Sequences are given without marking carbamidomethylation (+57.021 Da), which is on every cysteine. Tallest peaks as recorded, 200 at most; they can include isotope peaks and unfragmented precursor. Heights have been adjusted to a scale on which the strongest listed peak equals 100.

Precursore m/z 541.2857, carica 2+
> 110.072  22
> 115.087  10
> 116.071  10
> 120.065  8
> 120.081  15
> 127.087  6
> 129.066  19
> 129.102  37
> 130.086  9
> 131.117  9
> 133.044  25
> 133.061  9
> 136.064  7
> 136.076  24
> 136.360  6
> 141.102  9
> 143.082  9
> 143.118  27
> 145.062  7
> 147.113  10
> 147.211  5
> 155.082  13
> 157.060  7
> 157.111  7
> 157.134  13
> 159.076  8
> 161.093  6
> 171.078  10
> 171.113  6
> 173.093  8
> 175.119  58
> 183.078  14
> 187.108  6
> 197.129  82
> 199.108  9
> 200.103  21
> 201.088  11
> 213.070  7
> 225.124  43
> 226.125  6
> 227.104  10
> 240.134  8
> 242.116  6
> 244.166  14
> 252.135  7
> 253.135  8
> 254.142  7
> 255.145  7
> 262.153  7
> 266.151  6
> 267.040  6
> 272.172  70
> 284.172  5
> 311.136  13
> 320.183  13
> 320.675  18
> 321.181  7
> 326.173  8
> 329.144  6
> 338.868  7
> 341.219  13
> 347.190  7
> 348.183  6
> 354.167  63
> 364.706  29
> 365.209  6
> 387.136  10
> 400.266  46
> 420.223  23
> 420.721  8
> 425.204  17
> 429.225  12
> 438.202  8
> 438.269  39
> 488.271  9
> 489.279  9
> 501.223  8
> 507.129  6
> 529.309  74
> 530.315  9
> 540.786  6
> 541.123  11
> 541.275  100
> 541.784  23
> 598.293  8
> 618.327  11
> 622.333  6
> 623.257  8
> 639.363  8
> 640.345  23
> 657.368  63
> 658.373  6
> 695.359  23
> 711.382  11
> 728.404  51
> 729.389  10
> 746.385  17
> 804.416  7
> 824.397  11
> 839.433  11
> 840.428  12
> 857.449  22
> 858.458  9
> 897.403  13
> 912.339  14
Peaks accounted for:
| m/z | ion |
|---|---|
| 175.119 | y1+ +R |
| 272.172 | y2+ +P |
| 400.266 | y3+ +K |
| 529.309 | y4+ +E |
| 657.368 | y5+ +Q |
| 728.404 | y6+ +A |
| 364.706 | y6++ |
| 857.449 | y7+ +E |
| 429.225 | y7++ |
| 225.124 | b2+ +[-17.0265]-QI |
| 354.167 | b3+ +E |
| 425.204 | b4+ +A |
| 255.145 | y2-NH3+ |
| 639.363 | y5-H2O+ |
| 640.345 | y5-NH3+ |
| 320.183 | y5-H2O++ |
| 320.675 | y5-NH3++ |
| 711.382 | y6-NH3+ |
| 839.433 | y7-H2O+ |
| 840.428 | y7-NH3+ |
| 420.223 | y7-H2O++ |
| 197.129 | a2+ |
| 326.173 | a3+ |
| 173.093 | int. EA-CO |
| 183.078 | int. EA-H2O |
| 200.103 | int. AQ |
| 201.088 | int. EA |
| 311.136 | int. EAQ-H2O |
| 329.144 | int. EAQ |
| 226.125 | b2+ iso1 |
| 365.209 | y6++ iso1 |
| 420.721 | y7-H2O++ iso1 |
| 530.315 | y4+ iso1 |
| 658.373 | y5+ iso1 |
| 858.458 | y7+ iso1 |
Proposed peptides:
1. [-17.0265]-QIEAQEKPR: confident, 99%
Mass error: +0.4 ppm | Bonds covered: 7 of 8 | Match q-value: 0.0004 | Source protein: Spectrin beta chain, non-erythrocytic 1 (SPTBN1, Q01082) | Location: 1933-1941 | Organism: Homo sapiens | Measured neutral mass: 1080.557 Da | Order taken from the database: Q1-I2

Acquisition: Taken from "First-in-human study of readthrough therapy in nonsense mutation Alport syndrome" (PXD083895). The material is from Homo sapiens. Experimental condition: material: laser-microdissected glomeruli from FFPE kidney biopsy. Digestion was done with trypsin. Fragment spectra were generated by HCD and measured on Orbitrap Fusion Lumos.